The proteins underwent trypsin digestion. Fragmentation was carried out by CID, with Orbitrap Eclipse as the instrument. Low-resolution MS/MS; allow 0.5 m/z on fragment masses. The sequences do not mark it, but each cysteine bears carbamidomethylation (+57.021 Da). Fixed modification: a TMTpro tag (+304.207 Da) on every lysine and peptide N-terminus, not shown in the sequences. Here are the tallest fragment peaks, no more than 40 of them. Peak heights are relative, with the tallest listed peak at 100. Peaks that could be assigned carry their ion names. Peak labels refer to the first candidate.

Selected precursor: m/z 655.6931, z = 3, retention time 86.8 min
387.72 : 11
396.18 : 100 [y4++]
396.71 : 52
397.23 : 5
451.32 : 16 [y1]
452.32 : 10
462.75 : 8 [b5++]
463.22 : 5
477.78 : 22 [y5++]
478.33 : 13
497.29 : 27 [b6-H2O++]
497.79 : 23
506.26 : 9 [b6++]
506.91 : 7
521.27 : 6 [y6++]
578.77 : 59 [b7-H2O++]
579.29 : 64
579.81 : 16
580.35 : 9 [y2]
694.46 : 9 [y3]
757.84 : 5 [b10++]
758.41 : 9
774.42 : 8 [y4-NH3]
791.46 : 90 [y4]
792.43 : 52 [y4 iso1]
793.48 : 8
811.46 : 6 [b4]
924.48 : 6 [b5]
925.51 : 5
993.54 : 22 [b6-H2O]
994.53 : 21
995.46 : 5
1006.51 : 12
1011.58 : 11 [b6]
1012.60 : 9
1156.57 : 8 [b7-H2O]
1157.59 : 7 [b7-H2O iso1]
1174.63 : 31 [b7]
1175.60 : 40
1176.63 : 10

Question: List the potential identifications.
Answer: VMFELSYPNEK [almost certain, 99%]

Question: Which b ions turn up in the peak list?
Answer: b4, b5, b6, b7 and b10.

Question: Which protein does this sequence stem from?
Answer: Large ribosomal subunit protein uL16 (rplP, A0A291QDE3), residues 102 to 112.

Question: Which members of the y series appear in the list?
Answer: y1, y2, y3, y4, y5 and y6.